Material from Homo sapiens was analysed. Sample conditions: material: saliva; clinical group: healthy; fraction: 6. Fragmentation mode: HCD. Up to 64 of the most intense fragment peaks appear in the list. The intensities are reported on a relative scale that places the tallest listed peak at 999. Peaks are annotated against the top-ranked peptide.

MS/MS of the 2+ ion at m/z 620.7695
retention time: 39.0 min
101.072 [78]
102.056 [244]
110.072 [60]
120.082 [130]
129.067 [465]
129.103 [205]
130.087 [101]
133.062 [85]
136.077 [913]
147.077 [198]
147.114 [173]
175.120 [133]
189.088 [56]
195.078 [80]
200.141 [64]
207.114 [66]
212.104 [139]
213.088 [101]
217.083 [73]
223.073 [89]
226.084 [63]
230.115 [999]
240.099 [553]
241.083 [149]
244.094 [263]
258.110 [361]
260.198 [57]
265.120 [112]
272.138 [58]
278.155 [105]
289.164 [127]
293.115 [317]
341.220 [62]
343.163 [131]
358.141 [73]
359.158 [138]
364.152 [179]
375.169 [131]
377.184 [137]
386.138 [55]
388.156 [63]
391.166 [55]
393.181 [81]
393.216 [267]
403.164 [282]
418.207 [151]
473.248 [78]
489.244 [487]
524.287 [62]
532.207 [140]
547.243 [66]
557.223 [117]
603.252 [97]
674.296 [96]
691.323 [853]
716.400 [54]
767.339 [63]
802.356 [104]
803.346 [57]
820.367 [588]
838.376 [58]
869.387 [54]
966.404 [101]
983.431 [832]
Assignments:
y1 +N 133.062
y2 +R 289.164
y3 +E 418.207
y4 +A 489.244
y6 +AM 691.323
y7 +E 820.367
y8 +Y 983.431
b2 +EQ 258.110
y2-17 272.138
y6-17 674.296
y7-18 802.356
y7-17 803.346
y8-17 966.404
y9-18^2 547.243
b2-18 240.099
b2-17 241.083
b3-18 403.164
b4-18 532.207
a1 102.056
a2 230.115
a3 393.181
internal-YE-28 265.120
internal-YE 293.115
internal-YEA 364.152
imm(Q) 101.072
imm(Y) 136.077
Candidate peptides: {"EQYEAMAERN": "99%"}
Modified residues: none; Calculated monoisotopic mass: 1239.5190 Da; Source protein: Keratin, type I cytoskeletal 13 (KRT13, P13646); Position in protein: 279-288; Observed mass: 1239.524 Da; Order not fixed by the main ion series: E1-Q2, A5-M6